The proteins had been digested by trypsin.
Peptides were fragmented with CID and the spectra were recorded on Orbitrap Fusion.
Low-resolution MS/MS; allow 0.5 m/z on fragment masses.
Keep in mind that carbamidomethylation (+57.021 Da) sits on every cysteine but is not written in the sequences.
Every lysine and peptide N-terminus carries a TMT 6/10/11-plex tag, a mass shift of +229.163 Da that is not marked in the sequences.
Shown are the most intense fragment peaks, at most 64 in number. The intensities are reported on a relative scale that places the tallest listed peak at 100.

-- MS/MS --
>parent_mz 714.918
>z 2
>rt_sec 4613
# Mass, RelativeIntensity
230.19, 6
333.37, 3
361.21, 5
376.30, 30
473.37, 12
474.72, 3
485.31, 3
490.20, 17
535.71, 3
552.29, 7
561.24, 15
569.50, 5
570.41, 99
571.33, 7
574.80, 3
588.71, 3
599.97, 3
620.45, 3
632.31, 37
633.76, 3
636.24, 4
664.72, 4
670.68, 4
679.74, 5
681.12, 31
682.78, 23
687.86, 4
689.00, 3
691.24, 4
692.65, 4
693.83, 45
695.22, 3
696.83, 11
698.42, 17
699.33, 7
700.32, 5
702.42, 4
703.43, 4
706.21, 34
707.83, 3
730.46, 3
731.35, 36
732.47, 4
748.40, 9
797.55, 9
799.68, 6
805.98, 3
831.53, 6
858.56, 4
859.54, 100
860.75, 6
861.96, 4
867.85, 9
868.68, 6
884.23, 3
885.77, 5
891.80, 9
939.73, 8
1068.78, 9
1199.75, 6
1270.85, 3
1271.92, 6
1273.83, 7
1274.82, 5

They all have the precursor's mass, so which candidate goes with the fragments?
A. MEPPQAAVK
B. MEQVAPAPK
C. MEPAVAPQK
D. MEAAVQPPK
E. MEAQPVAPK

Candidate D, MEAAVQPPK.

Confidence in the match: 0.99
Marked peaks:
  333.37 a1
  361.21 b1
  376.30 y1
  473.37 y2
  490.20 b2
  561.24 b3
  570.41 y3
  571.33 y3 isotope
  632.31 b4
  698.42 y4
  699.33 y4 isotope
  703.43 a5
  706.21 p-H2O++
  731.35 b5
  732.47 b5 isotope
  797.55 y5
  831.53 a6
  859.54 b6
  1068.78 y8